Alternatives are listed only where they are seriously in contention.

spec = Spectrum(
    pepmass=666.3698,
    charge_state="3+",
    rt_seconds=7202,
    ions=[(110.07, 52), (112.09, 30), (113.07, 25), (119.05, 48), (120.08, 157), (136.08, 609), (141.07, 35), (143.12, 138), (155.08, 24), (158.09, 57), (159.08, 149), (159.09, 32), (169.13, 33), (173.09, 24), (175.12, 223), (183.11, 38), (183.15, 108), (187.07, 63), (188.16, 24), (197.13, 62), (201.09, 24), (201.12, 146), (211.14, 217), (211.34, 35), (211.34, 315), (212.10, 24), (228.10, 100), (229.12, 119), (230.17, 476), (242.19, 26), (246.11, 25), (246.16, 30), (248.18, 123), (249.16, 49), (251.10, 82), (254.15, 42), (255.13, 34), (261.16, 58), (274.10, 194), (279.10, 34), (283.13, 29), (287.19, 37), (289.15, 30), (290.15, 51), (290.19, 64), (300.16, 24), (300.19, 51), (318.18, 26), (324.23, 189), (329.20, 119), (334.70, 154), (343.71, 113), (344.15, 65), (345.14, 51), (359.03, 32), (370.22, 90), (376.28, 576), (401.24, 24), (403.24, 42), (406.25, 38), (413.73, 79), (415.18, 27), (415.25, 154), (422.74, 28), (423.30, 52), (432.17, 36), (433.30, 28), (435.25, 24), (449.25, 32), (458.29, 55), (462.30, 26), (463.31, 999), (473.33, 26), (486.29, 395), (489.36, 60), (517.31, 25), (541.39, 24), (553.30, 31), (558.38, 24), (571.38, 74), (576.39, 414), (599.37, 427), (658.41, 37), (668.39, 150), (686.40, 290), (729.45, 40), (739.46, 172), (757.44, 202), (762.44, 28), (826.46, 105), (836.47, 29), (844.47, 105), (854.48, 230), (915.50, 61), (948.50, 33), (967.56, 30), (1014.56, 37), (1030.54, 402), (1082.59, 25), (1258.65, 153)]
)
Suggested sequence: (tmt)-GQALSASADIDYLSK(tmt)
Assignment confidence: 0.99
Alternative assignments: n/a
Mods: a TMT 6/10/11-plex tag on the N-terminus and a TMT 6/10/11-plex tag on K15 | Formula: C82[13C]8H147N19[15N]2O29 | Calculated monoisotopic mass: 1996.0883 Da | Error: -0.3 ppm | Explained intensity: 67% | Precursor neutral mass: 1996.088 Da | Order not fixed by the main ion series: none
Fragment annotation: 136.08 imm. Y, 141.07 int. SA-H2O, 159.08 int. SA, 183.11 int. LS-H2O, 187.07 int. AD, 201.12 int. LS, 228.10 int. SAS-H2O, 229.12 int. DI, 230.17 intact tag, 246.11 int. SAS, 251.10 int. DY-CO, 274.10 int. SAD, 279.10 int. DY, 287.19 b1+, 300.16 int. ADI, 344.15 int. DID, 345.14 int. ASAD, 376.28 y1+, 415.18 int. ADID, 415.25 b2+, 458.29 a3+, 463.31 y2+, 486.29 b3+, 558.38 y3-H2O+, 571.38 a4+, 576.39 y3+, 599.37 b4+, 658.41 a5+, 668.39 b5-H2O+, 686.40 b5+, 729.45 a6+, 739.46 y4+, 757.44 b6+, 826.46 b7-H2O+, 836.47 y5-H2O+, 844.47 b7+, 854.48 y5+, 915.50 b8+, 967.56 y6+, 1030.54 b9+, 1082.59 y7+, 1258.65 b11+

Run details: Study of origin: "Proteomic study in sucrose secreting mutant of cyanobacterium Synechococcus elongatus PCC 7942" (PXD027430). Source species: Synechococcus elongatus PCC 7942 = FACHB-805. The enzyme used for digestion was trypsin. Acquired on Q Exactive HF.